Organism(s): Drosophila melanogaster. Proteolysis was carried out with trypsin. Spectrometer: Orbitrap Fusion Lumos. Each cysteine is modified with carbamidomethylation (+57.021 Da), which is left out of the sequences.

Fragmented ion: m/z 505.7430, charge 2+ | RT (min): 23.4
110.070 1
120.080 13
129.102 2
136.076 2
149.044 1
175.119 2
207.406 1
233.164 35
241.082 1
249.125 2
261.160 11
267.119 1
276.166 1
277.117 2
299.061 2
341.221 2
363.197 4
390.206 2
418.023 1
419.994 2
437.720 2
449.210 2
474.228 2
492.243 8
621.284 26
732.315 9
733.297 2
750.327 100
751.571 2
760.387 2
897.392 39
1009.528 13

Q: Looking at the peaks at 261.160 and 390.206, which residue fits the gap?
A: The separation is 129.046, consistent with glutamate (E) at residue mass 129.043.

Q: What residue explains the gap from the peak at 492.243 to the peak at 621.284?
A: The spacing comes out at 129.041. That corresponds to glutamate (E), residue mass 129.043.

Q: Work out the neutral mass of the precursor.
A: 1009.471 Da. Working: subtract the proton mass 1.00728 from the m/z, then multiply by 2.

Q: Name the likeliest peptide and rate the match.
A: LFEEESTR
Conf.: firm
Next best: none in contention

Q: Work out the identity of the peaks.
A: 120.080 -> Imm-F, 175.119 -> y1, 233.164 -> a2, 249.125 -> internal FE-CO, 261.160 -> b2, 276.166 -> y2, 277.117 -> internal FE, 363.197 -> y3, 390.206 -> b3, 474.228 -> y4-H2O, 492.243 -> y4, 621.284 -> y5, 732.315 -> y6-H2O, 733.297 -> y6-NH3, 750.327 -> y6, 897.392 -> y7